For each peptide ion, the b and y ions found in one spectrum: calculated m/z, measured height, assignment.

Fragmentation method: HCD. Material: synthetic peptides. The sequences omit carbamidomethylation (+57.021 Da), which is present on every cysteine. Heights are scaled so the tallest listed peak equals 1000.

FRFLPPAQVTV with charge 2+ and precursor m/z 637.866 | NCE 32
  [118.0863,40] = y1
  [219.1339,470] = y2
  [304.1768,50] = b2
  [318.2024,30] = y3
  [331.1947,410] = b5++
  [379.7210,240] = b6++
  [415.2396,210] = b7++
  [451.2452,90] = b3
  [479.2689,310] = b8++
  [528.8031,100] = b9++
  [564.3293,810] = b4
  [579.3269,60] = b10++
  [614.3508,30] = y6
  [661.3820,130] = b5
  [711.4036,290] = y7
  [758.4348,10] = b6
  [829.4719,640] = b7
  [957.5305,1000] = b8
  [1056.5989,210] = b9

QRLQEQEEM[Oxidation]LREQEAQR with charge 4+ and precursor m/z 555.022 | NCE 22
  [263.6584,125] = b4++
  [285.1670,50] = b2
  [328.1797,250] = b5++
  [374.2146,50] = y3
  [392.2090,275] = b6++
  [398.2510,50] = b3
  [435.8787,50] = y10+++
  [456.7303,225] = b7++
  [458.7334,125] = y7++
  [478.8929,25] = y11+++
  [503.2572,50] = y4
  [515.2755,200] = y8++
  [521.2516,75] = b8++
  [521.5791,100] = y12+++
  [526.3096,150] = b4
  [564.5933,50] = y13+++
  [588.7932,350] = y9++
  [594.7693,25] = b9++
  [644.9742,50] = y15+++
  [653.3145,750] = y10++
  [655.3522,200] = b5
  [697.0079,50] = y16+++
  [717.8357,1000] = y11++
  [781.8650,250] = y12++
  [783.4108,75] = b6
  [846.3863,125] = y13++
  [912.4534,25] = b7

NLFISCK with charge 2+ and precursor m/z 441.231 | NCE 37
  [147.1128,270] = y1
  [228.1343,150] = b2
  [307.1435,630] = y2
  [375.2027,90] = b3
  [394.1755,1000] = y3
  [507.2596,360] = y4
  [654.3279,330] = y5

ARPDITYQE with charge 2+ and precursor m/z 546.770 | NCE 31
  [148.0604,270] = y1
  [228.1455,80] = b2
  [276.1190,200] = y2
  [409.2138,50] = b7++
  [440.2252,440] = b4
  [553.3093,340] = b5
  [654.3569,1000] = b6
  [817.4203,700] = b7
  [945.4789,320] = b8

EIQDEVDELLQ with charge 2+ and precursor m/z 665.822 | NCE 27
  [147.0764,1000] = y1
  [243.1339,60] = b2
  [260.1605,390] = y2
  [371.1925,30] = b3
  [373.2445,30] = y3
  [486.2195,30] = b4
  [615.2620,90] = b5
  [617.3141,20] = y5
  [714.3304,90] = b6
  [829.3574,90] = b7
  [958.4000,270] = b8
  [1071.4840,200] = b9
  [1184.5681,20] = b10

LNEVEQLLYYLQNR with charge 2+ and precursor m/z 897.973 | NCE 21
  [175.1190,49] = y1
  [228.1343,122] = b2
  [289.1619,219] = y2
  [357.1768,305] = b3
  [417.2205,415] = y3
  [456.2453,244] = b4
  [530.3045,500] = y4
  [585.2878,146] = b5
  [693.3679,780] = y5
  [713.3464,195] = b6
  [784.4094,49] = y12++
  [826.4305,402] = b7
  [841.4308,37] = y13++
  [856.4312,1000] = y6
  [939.5146,354] = b8
  [969.5153,683] = y7
  [1082.5994,244] = y8
  [1102.5779,268] = b9
  [1210.6578,232] = y9
  [1265.6412,183] = b10
  [1339.7004,342] = y10
  [1378.7253,98] = b11
  [1438.7689,98] = y11
  [1506.7838,37] = b12
  [1567.8115,37] = y12

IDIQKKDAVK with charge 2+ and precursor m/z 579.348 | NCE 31
  [147.1128,550] = y1
  [229.1183,270] = b2
  [246.1812,90] = y2
  [317.2183,170] = y3
  [342.2024,60] = b3
  [432.2453,70] = y4
  [465.2926,1000] = y8++
  [470.2609,50] = b4
  [506.2953,80] = b9++
  [522.8060,590] = y9++
  [560.3402,180] = y5
  [688.4352,280] = y6
  [816.4938,190] = y7
  [841.4778,130] = b7
  [912.5149,60] = b8
  [929.5778,130] = y8
  [1011.5833,260] = b9
  [1044.6047,70] = y9

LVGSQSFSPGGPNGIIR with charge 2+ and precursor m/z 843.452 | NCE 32
  [175.1190,90] = y1
  [213.1598,160] = b2
  [270.1812,70] = b3
  [288.2030,60] = y2
  [357.2133,30] = b4
  [440.7536,60] = y9++
  [458.3085,40] = y4
  [484.2696,20] = y10++
  [485.2718,30] = b5
  [572.3038,10] = b6
  [669.4042,70] = y6
  [719.3723,20] = b7
  [726.4257,70] = y7
  [783.4471,100] = y8
  [806.4043,10] = b8
  [880.4999,1000] = y9
  [967.5320,530] = y10
  [1114.6003,220] = y11
  [1201.6324,290] = y12
  [1329.6909,60] = y13
  [1416.7230,20] = y14
  [1473.7445,110] = y15

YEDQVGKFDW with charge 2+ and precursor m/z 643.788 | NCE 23
  [205.0972,560] = y1
  [293.1132,820] = b2
  [320.1241,290] = y2
  [408.1401,240] = b3
  [467.1925,120] = y3
  [497.7351,50] = y8++
  [536.1987,280] = b4
  [541.7431,240] = b9++
  [562.2563,30] = y9++
  [595.2875,80] = y4
  [635.2672,560] = b5
  [652.3090,1000] = y5
  [692.2886,40] = b6
  [751.3774,370] = y6
  [820.3835,90] = b7
  [879.4359,110] = y7
  [967.4520,150] = b8
  [994.4629,650] = y8
  [1082.4789,430] = b9
  [1123.5055,80] = y9

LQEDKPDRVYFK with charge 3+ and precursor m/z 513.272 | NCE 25
  [147.1128,62] = y1
  [242.1499,375] = b2
  [526.7980,312] = y8++
  [584.3115,188] = y9++
  [648.8328,1000] = y10++
  [696.3513,62] = b11++
  [712.8621,312] = y11++

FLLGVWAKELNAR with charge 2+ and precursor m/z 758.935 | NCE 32
  [175.1190,50] = y1
  [246.1561,20] = y2
  [261.1598,430] = b2
  [360.1990,50] = y3
  [365.7140,10] = y6++
  [374.2438,60] = b3
  [431.2653,170] = b4
  [473.2831,140] = y4
  [494.2722,190] = y8++
  [530.3337,70] = b5
  [543.8063,90] = y9++
  [572.3171,300] = y10++
  [602.3256,210] = y5
  [628.8591,540] = y11++
  [685.4012,120] = y12++
  [716.4130,40] = b6
  [730.4206,310] = y6
  [787.4501,30] = b7
  [801.4577,540] = y7
  [987.5370,1000] = y8
  [1044.5876,20] = b9
  [1086.6055,120] = y9
  [1143.6270,460] = y10
  [1256.7109,250] = y11

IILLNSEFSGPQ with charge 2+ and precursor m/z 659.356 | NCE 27
  [147.0764,100] = y1
  [227.1754,310] = b2
  [244.1292,1000] = y2
  [301.1506,410] = y3
  [340.2595,250] = b3
  [388.1827,220] = y4
  [453.3435,50] = b4
  [535.2511,160] = y5
  [567.3865,50] = b5
  [654.4185,20] = b6
  [664.2937,30] = y6
  [751.3257,40] = y7
  [783.4611,50] = b7
  [865.3687,50] = y8
  [930.5295,30] = b8
  [978.4527,40] = y9
  [1017.5615,20] = b9
  [1074.5830,50] = b10
  [1091.5367,40] = y10